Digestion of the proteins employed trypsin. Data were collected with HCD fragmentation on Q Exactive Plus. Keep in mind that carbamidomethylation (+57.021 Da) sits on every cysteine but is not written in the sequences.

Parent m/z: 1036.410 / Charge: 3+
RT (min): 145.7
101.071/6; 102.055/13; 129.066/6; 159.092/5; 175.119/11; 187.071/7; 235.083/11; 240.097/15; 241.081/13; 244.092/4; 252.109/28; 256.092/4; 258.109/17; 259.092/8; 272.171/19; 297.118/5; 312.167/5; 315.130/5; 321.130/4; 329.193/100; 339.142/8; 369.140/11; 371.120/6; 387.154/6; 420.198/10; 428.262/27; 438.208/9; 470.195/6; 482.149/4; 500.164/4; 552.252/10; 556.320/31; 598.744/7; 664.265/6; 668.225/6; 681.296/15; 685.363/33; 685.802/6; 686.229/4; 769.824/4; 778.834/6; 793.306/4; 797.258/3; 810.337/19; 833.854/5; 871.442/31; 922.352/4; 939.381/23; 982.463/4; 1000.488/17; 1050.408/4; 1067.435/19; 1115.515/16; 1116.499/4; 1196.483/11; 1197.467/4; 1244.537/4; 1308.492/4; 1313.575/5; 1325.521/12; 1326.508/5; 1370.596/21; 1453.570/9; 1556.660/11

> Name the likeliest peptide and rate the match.
NHSVNEEEQEEQGEGS(ph)EDEWEQVGPR
Probability: 99%
Next best: none close

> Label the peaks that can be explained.
175.12: y1+ | 272.17: y2+ | 329.19: y3+ | 428.26: y4+ | 556.32: y5+ | 685.36: y6+ | 871.44: y7+ | 1000.49: y8+ | 1115.52: y9+ | 252.11: b2+ | 339.14: b3+ | 438.21: b4+ | 552.25: b5+ | 681.30: b6+ | 810.34: b7+ | 939.38: b8+ | 470.20: b8++ | 1067.44: b9+ | 1196.48: b10+ | 598.74: b10++ | 1325.52: b11+ | 1453.57: b12+ | 312.17: y3-NH3+ | 1313.58: y11-H3PO4+ | 1370.60: y12-H3PO4+ | 685.80: y12-H3PO4++ | 1556.66: y14-H3PO4+ | 778.83: y14-H3PO4++ | 1326.51: y22-H2O++ | 235.08: b2-NH3+ | 321.13: b3-H2O+ | 420.20: b4-H2O+ | 664.27: b6-NH3+ | 793.31: b7-NH3+ | 922.35: b8-NH3+ | 1050.41: b9-NH3+ | 1308.49: b11-NH3+ | 187.07: int. GE | 240.10: int. EQ-H2O | 241.08: int. EE-H2O | 244.09: int. NE | 258.11: int. EQ | 259.09: int. EE | 297.12: int. EQG-H2O | 315.13: int. EQG | 101.07: Q immonium | 102.06: E immonium | 159.09: W immonium